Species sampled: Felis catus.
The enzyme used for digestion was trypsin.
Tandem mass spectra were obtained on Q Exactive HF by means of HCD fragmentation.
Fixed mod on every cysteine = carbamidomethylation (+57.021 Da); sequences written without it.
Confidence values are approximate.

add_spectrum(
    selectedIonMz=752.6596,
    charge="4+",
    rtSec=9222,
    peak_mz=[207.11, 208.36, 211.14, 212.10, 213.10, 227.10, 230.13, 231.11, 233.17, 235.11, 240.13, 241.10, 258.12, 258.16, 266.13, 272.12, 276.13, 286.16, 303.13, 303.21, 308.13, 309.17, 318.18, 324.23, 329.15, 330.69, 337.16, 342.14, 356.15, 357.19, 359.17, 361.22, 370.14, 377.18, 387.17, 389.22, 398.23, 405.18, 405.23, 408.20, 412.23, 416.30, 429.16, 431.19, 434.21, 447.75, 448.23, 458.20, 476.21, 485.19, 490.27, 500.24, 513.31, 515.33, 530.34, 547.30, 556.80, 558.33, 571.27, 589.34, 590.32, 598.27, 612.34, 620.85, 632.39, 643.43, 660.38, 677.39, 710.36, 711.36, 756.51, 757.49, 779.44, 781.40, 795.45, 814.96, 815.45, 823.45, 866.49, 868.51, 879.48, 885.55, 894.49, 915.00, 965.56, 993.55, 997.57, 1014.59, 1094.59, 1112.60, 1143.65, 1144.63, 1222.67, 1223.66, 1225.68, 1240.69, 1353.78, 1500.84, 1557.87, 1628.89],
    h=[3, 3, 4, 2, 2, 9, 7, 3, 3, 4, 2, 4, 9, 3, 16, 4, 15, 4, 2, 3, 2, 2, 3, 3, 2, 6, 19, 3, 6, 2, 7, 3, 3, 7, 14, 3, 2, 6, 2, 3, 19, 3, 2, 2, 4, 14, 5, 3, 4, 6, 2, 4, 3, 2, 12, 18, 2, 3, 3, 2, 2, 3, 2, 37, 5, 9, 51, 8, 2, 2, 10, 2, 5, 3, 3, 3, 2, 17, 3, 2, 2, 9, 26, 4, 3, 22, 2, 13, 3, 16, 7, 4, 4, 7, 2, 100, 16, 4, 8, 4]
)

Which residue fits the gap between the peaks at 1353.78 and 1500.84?
The step is 147.06; phenylalanine (F) has residue mass 147.07 and matches it.

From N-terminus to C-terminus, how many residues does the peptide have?
Residue count: 27.

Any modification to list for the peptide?
No.

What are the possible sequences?
GHAAPILYAVWAEAGFLPEEELLNLRK, 0.99

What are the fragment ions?
207.11,internal YA-CO
211.14,internal PI
227.10,internal PE
230.13,internal WA-CO
235.11,internal YA
240.13,internal AAP
258.12,internal WA
258.16,internal VW-CO
266.13,b3
272.12,internal AEA
276.13,internal AGF
286.16,internal VW
303.21,y2
309.17,a4
318.18,internal GFL
324.23,internal PIL
329.15,internal AEAG
330.69,b7++
337.16,b4
356.15,internal PEE
357.19,internal AVW
387.17,internal WAE
389.22,internal AGFL
405.18,internal EAGF
412.23,b8++
416.30,y3
434.21,b5
447.75,b9++
458.20,internal WAEA
485.19,internal PEEE
513.31,y4-NH3
530.34,y4
547.30,b6
558.33,internal PILYA
590.32,b11++
598.27,internal PEEEL
612.34,y10-NH3++
620.85,y10++
632.39,a7
643.43,y5
660.38,b7
677.39,y11++
711.36,internal PEEELL
756.51,y6
779.44,y13++
795.45,a8
814.96,y14++
823.45,b8
866.49,a9
879.48,y15++
885.55,y7
894.49,b9
915.00,y16++
965.56,a10
993.55,b10
997.57,y8-NH3
1014.59,y8
1143.65,y9
1222.67,y10-H2O
1223.66,y10-NH3
1240.69,y10
1353.78,y11
1500.84,y12
1557.87,y13

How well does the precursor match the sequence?
A theoretical m/z of 752.6565 puts the error at +4.2 ppm.

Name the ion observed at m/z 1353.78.
m/z 1353.78 is due to y11, that is, the last 11 residues (LPEEELLNLRK), charge 1+.

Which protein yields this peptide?
Transketolase (TKT, A0ABI7YVR3), residues 76 to 102.

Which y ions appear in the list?
y2, y3, y4, y5, y6, y7, y8, y9, y10, y11, y12, y13, y14, y15 and y16.